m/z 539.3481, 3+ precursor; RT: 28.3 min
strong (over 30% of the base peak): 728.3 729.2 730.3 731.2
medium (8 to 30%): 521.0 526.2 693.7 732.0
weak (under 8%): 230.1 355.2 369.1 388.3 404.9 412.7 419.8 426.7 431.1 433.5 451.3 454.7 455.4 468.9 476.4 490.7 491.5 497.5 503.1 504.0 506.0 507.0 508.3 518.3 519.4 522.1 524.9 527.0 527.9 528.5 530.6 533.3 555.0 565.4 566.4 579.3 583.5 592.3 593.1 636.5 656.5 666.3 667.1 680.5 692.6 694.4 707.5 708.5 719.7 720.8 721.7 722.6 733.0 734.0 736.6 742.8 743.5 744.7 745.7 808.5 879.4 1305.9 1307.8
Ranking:
#1 (tmtpro)-K(tmtpro)TAAAGGK(tmtpro): fairly confident
Formula: C53[13C]21H129N13[15N]6O19 | Mass error: -0.9 ppm | Explained intensity: 10% | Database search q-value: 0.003 | Organism: Homo sapiens | Measured neutral mass: 1615.022 Da | Stretches of unproven order: K1-T2
Fragment matches: {"451.3": "y1", "508.3": "y2", "565.4": "y3", "636.5": "y4", "707.5": "y5", "419.8": "b2^2+", "455.4": "b3^2+", "526.2": "b5^2+", "583.5": "b7^2+", "566.4": "y3 13C", "708.5": "y5 13C"}

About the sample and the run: Species of origin: Homo sapiens. Experimental condition: material: retina (macular punch inferior to fovea); mixed in multiplex: post-mortem interval 12 h and 18 h, 7 donors; fraction: high pH fraction 28% acetonitrile. Peptides were produced with trypsin as the protease. Fragment spectra were generated by CID and measured on Orbitrap Eclipse. MS2 resolution: low (0.5 m/z tolerance).